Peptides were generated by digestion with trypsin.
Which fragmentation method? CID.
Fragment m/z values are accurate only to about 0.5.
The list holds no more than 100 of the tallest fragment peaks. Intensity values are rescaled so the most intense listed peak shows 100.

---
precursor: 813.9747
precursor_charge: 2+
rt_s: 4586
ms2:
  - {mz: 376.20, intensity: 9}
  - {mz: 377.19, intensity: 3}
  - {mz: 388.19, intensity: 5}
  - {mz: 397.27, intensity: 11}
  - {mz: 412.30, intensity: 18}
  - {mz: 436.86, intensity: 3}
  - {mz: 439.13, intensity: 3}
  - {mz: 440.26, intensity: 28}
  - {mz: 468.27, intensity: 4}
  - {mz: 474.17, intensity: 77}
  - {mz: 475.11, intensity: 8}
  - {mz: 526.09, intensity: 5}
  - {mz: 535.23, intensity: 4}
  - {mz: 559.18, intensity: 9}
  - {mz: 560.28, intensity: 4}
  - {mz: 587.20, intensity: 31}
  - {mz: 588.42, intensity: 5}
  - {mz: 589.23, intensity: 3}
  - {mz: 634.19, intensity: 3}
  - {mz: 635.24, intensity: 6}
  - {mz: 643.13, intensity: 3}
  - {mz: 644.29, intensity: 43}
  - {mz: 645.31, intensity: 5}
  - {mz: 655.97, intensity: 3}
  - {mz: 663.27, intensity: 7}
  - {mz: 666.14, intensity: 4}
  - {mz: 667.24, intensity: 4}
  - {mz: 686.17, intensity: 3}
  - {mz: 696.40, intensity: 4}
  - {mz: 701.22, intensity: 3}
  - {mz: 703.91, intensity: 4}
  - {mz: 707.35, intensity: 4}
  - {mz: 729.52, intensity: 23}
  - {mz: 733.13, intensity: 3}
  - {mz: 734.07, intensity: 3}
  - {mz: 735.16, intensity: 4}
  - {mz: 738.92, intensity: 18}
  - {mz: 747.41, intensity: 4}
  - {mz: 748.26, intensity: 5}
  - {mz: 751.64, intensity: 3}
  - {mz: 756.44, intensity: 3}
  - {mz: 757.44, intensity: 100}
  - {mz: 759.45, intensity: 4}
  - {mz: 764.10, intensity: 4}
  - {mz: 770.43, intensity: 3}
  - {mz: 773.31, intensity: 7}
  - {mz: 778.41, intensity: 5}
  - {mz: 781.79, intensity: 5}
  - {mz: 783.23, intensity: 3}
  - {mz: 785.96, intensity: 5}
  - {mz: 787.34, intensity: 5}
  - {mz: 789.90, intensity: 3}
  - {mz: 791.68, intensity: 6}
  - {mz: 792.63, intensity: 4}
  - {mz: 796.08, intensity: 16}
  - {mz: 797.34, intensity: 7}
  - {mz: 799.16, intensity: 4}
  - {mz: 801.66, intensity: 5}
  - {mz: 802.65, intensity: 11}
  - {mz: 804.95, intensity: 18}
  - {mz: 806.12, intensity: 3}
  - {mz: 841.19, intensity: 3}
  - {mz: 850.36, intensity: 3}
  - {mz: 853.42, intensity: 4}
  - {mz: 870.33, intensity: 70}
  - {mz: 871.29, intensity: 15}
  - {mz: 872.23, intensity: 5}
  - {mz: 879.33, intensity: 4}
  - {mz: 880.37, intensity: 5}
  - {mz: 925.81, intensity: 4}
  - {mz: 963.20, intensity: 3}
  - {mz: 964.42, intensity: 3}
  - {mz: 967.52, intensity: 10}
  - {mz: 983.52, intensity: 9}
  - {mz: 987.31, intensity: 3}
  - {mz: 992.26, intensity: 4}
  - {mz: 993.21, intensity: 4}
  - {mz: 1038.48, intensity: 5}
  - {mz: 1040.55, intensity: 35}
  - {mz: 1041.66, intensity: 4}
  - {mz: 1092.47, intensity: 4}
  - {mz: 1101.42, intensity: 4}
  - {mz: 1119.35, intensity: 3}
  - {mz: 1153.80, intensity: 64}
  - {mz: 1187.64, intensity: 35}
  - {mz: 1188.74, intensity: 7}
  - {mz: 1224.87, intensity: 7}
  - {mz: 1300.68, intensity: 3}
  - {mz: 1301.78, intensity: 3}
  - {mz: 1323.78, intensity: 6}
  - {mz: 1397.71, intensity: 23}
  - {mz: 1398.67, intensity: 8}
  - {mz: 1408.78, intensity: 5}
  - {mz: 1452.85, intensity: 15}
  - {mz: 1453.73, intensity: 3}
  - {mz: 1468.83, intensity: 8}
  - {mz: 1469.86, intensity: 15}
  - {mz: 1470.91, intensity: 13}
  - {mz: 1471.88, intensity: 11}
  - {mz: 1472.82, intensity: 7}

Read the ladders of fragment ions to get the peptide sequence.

With a charge of 2+, the precursor at m/z 813.9747 amounts to 1625.935 Da as a neutral molecule.

y ladder, starting at 19.018 for water plus a proton, read from the C-terminus:
y 474.17: +455.15 = an open gap
y 773.31: +299.14 = possibly L/I + W (order not shown)
y 870.33: +97.02 = P
y 983.52: +113.19 = L/I
y 1040.55: +57.03 = G
y 1187.64: +147.09 = F
y 1300.68: +113.04 = L/I
Beyond the last y ion, up to the whole peptide (MH+): 326.26 = P with the terminal +229.16

Reading from the N-terminal end, the b series starts at a proton (1.007):
b2 440.26: +439.25 = possibly L/I + P, after taking off the terminal +229.16 (order not shown)
b3 587.20: +146.94 = F
b4 644.29: +57.09 = G
b5 757.44: +113.15 = L/I
b7 967.52: +210.08 = possibly L/I + P (order not shown)
b8 1038.48: +70.96 = A
b9 1153.80: +115.32 = D
b11 1323.78: +169.98 = possibly A + V, or G + L/I (order not shown)
b12 1452.85: +129.07 = E
Step from the last b ion to MH+ less water: 156.08 = R

Joining the ladders at b 967.52 and y 773.31: 112.88 = L/I

That gives (tmt)-PLFGLPLAD<gap 169.98>ER; these steps do not settle the rest. Mass does not tell L from I, so L stands for either.

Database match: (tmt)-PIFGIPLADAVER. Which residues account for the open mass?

AV weighs 170.106, for the gap of 169.98.
The whole peptide comes to 1625.934 Da, against 1625.935 measured.

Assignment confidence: secure
Labelled peaks: 474.17 y4; 773.31 y7; 870.33 y8; 983.52 y9; 1040.55 y10; 1187.64 y11; 1300.68 y12; 440.26 b2; 587.20 b3; 644.29 b4; 757.44 b5; 967.52 b7; 1038.48 b8; 1153.80 b9; 1323.78 b11; 1452.85 b12; 756.44 y7-NH3; 853.42 y8-NH3; 412.30 a2; 559.18 a3; 729.52 a5; 804.95 prec-H2O++; 475.11 y4 isotope; 645.31 b4 isotope; 871.29 y8 isotope; 1041.66 y10 isotope; 1188.74 y11 isotope; 1453.73 b12 isotope